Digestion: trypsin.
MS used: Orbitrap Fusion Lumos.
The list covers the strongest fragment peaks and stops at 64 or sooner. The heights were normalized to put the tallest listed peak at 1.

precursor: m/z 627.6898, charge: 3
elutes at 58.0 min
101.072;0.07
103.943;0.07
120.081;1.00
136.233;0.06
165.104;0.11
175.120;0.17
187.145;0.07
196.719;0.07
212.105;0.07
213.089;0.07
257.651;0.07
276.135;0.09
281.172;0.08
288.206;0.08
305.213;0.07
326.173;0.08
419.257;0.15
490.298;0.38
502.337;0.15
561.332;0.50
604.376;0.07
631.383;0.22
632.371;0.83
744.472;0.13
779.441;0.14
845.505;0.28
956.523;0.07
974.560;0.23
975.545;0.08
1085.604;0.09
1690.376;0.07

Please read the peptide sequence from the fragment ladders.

The precursor ion at m/z 627.6898 carries charge 3+, so its neutral mass is 1880.048 Da.

y ladder, read from the C-terminal end, beginning with water plus a proton (19.018):
y1 175.120: +156.102 = R
y2 288.206: +113.086 = L/I
y4 502.337: +214.131 = perhaps L/I + T (order unknown)
y5 631.383: +129.046 = E
y6 744.472: +113.089 = L/I
y7 845.505: +101.033 = T
y8 974.560: +129.055 = E
From: last y ion; to: whole peptide (MH+); difference: 906.49 = a gap that this step does not resolve

Stepping through the b ions from the N-terminus, beginning from a proton (1.007):
b1 419.257: +418.250 = N with the terminal +304.21
b2 490.298: +71.041 = A
b3 561.332: +71.034 = A
b4 632.371: +71.039 = A
b5 779.441: +147.070 = F

From b 779.441, y 974.560 and the neutral mass: 128.06 = Q

What the steps support is [TMTpro]-NAAAFQETLE[214.131]LR; they leave the rest open. Each L may be isoleucine.

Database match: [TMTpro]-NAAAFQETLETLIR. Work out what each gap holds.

TL accounts for the 214.131 gap (calc. 214.132).
Total: 1880.033 Da calculated, 1880.048 Da from the precursor.

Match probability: 0.99
Fragment matches: 175.12 y1, 288.21 y2, 502.34 y4, 631.38 y5, 744.47 y6, 845.51 y7, 974.56 y8, 419.26 b1, 490.30 b2, 561.33 b3, 632.37 b4, 779.44 b5, 1085.60 y9-NH3, 604.38 a4, 276.14 int. FQ, 101.07 Q immonium, 120.08 F immonium